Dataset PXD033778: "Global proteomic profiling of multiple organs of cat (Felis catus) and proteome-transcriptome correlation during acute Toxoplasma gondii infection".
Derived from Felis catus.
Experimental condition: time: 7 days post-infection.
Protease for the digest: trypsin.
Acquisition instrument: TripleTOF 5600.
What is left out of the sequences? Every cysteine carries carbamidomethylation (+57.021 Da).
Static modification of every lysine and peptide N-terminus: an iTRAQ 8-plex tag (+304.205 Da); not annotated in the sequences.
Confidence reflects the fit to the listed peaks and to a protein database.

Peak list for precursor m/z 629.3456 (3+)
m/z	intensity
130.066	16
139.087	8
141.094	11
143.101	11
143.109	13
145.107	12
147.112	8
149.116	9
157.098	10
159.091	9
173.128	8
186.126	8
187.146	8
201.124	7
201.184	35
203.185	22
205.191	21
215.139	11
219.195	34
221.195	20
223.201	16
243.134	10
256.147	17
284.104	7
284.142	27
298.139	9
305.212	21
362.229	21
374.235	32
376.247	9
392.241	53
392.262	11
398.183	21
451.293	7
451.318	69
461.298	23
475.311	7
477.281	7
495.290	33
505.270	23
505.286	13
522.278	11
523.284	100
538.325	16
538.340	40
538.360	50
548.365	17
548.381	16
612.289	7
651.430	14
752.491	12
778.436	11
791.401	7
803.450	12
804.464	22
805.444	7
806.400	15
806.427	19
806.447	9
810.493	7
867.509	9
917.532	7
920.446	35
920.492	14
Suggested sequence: SMPWNVDTLSK - 99%
PTMs: only the fixed ones; Formula: C70[13C]14H136N20[15N]2O24S; Calculated mass: 1885.0229 Da; Precursor mass error: -4.2 ppm; Cleavages seen: 9 of 10; Neutral mass: 1885.015 Da; Order not fixed by the main ion series: P3-W4
Assigned peaks: y1 (451.318); y2 (538.360); y3 (651.430); y4 (752.491); y5 (867.509); b1 (392.241); b2 (523.284); b4 (806.427); b5 (920.446); b2-H2O (505.270); a2 (495.290); int. PWN (398.183); imm(W) (159.091); cleaved tag (305.212)